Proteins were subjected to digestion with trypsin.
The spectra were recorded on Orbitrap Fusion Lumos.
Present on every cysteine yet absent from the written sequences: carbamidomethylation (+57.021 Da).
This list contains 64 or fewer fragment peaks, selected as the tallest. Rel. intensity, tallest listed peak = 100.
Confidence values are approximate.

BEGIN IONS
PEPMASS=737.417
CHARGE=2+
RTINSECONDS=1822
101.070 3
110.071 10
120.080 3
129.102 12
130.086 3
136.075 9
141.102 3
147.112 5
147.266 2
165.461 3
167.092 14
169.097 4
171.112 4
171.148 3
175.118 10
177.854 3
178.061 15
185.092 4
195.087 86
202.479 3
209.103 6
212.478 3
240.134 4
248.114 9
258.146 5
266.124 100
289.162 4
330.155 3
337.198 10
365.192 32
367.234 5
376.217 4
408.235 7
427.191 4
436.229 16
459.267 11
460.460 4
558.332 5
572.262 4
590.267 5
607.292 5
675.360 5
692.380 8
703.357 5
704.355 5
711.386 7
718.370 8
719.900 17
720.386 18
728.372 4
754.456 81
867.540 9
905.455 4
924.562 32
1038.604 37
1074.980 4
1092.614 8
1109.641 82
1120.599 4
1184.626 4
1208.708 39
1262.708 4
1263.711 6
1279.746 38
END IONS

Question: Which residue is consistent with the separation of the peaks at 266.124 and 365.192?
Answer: The step is 99.068; valine (V) has residue mass 99.068 and matches it.

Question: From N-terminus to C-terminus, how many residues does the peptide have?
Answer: 15 amino acid residues.

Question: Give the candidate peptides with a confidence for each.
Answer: GHAVANGLPVVAVNR
Confidence in the match: 99%

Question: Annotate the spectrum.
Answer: {"175.118": "y1", "289.162": "y2", "459.267": "y4", "558.332": "y5", "754.456": "y7", "867.540": "y8", "924.562": "y9", "1038.604": "y10", "1109.641": "y11", "1208.708": "y12", "1279.746": "y13", "195.087": "b2", "266.124": "b3", "365.192": "b4", "436.229": "b5", "607.292": "b7", "1092.614": "y11-NH3", "1262.708": "y13-NH3", "248.114": "b3-H2O", "590.267": "b7-NH3", "703.357": "b8-NH3", "167.092": "a2", "337.198": "a4", "408.235": "a5", "171.112": "AV internal", "209.103": "HA internal", "367.234": "GLPV internal", "110.071": "imm H", "1263.711": "y13-NH3 M+1"}

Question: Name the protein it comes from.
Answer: Acyltransferase (CTI18_07255, A0A2G8IC95), residues 203 to 217; it is shared, with other genes numbering 10.